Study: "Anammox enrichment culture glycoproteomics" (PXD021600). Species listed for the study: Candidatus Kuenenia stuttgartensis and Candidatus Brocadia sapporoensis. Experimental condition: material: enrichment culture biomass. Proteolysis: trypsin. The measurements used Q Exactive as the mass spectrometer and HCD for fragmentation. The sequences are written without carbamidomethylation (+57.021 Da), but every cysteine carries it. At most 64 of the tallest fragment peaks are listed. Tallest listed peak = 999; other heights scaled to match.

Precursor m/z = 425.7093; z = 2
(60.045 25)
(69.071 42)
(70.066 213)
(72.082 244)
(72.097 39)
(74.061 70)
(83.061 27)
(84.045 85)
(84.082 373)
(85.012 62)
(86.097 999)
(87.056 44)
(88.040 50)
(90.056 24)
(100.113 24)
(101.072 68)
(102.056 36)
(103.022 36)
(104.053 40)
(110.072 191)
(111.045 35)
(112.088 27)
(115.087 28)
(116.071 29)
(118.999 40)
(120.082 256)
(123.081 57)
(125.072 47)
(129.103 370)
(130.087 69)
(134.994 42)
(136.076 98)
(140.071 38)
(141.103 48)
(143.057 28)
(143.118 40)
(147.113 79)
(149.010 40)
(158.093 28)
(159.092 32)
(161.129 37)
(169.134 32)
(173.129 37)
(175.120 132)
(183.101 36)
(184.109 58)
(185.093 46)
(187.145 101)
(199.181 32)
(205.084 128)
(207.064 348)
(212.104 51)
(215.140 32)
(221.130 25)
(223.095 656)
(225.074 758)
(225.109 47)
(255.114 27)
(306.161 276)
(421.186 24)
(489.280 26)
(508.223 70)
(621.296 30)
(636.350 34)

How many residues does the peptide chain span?
A total of 7 residues.

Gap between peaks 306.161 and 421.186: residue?
Peak-to-peak difference 115.025; matches aspartate (D), residue mass 115.027.

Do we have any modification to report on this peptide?
No modifications to list.

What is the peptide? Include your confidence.
- QTISDMR (99%)

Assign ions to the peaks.
86.10: L/I immonium, 306.16: y2, 175.12: y1, 84.05: Q-NH3 immonium, 74.06: T immonium, 508.22: y4, 101.07: a1, 212.10: b2-H2O, 88.04: D immonium, 104.05: M immonium, 621.30: y5, 158.09: y1-NH3, 112.09: R-NH3 immonium, 60.05: S immonium, 421.19: y3

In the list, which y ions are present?
y1, y2, y3, y4 and y5.

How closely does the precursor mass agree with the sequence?
The mass error is +3.0 ppm, as the calculated m/z is 425.7080.

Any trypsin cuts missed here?
No site was missed.